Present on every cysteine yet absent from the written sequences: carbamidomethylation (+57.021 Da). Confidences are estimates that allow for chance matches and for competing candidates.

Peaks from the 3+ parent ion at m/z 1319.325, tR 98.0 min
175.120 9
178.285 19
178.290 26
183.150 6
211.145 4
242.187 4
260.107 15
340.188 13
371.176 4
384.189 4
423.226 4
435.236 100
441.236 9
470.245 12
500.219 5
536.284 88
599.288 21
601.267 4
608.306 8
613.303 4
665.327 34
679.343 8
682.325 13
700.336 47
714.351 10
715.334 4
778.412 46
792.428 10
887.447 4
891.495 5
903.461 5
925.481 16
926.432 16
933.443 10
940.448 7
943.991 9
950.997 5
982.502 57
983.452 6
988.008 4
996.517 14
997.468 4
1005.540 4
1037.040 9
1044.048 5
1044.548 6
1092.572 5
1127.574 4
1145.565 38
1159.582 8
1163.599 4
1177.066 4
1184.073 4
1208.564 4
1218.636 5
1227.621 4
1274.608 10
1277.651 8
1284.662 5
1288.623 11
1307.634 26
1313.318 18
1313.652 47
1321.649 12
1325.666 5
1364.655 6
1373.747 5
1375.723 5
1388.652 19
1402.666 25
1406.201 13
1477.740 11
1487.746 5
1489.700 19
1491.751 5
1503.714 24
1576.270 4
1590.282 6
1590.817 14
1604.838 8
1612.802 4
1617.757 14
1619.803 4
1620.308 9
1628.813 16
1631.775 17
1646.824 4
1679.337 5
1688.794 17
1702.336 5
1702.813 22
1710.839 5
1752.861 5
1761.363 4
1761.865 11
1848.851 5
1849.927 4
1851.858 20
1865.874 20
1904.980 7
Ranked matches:
1) VCPIETPEGPNIGLINSLSVYAQTNE(+14.02)YGFLETPYR (prob. 0.80)
Observed mass: 3954.953 Da
Fragment annotation: 175.12: y1, 435.24: y3, 536.28: y4, 665.33: y5, 778.41: y6, 925.48: y7, 982.50: y8, 1145.57: y9, 1288.62: y10, 1402.67: y11, 1503.71: y12, 1631.78: y13, 1702.81: y14, 1865.87: y15, 933.44: y15 2+, 1628.81: y29 2+, 1679.34: y30 2+, 260.11: b2, 470.25: b4, 599.29: b5, 700.34: b6, 926.43: b8, 983.45: b9, 1307.63: b12, 1364.66: b13, 1477.74: b14, 1590.82: b15, 1904.98: b18, 1848.85: y15-NH3, 1619.80: y29-H2O 2+, 1620.31: y29-NH3 2+, 682.33: b6-H2O, 1313.32: parent-H2O 3+, 1313.65: parent-NH3 3+, 183.15: int PI-CO, 211.15: int PI, 340.19: int PIE, 371.18: int CPI, 441.24: int PIET, 500.22: int CPIE, 608.31: int PEGPNI

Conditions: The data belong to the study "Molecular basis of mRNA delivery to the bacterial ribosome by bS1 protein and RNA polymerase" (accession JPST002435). organism=Escherichia coli. Conditions of this sample: fraction: peptide SEC fraction 5. Peptides were produced with trypsin as the protease. MS instrument: Orbitrap Fusion Lumos | fragmentation: HCD.